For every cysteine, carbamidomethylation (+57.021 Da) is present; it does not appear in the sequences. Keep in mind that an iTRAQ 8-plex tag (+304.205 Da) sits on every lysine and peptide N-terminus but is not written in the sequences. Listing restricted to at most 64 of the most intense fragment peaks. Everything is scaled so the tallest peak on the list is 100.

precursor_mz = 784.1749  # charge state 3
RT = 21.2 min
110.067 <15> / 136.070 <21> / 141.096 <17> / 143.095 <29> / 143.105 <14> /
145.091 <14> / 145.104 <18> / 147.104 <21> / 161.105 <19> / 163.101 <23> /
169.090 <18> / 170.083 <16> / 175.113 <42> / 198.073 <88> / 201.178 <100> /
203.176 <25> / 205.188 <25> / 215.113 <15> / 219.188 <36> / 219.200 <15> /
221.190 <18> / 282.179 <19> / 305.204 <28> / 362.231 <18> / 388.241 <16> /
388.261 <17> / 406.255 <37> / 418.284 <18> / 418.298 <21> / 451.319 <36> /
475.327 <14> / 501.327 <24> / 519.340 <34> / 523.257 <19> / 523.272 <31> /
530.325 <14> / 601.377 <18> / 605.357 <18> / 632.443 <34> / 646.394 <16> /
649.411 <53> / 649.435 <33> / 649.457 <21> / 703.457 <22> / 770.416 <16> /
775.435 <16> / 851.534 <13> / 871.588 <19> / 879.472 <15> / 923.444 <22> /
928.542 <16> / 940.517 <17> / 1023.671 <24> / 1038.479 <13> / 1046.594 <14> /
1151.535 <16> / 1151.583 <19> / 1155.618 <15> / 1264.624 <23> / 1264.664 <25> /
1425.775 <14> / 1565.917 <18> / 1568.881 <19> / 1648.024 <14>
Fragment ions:
y(1) +K	451.319
y(3) +PT	649.411
y(10)	1648.024
b(1) +T	406.255
b(2) +I	519.340
b(4) +IA	703.457
b(11)++	851.534
b(2)-H2O	501.327
Sequence: TIIAPALIGKDPTK - 50%
Neutral mass: 2349.503 Da

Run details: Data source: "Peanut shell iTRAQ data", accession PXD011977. organism=Arachis hypogaea. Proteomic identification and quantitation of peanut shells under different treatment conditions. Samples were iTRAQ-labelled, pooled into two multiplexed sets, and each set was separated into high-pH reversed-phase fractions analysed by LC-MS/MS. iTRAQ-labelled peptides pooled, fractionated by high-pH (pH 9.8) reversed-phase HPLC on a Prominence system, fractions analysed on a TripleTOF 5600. The enzyme used for digestion was trypsin. The instrument was TripleTOF 5600.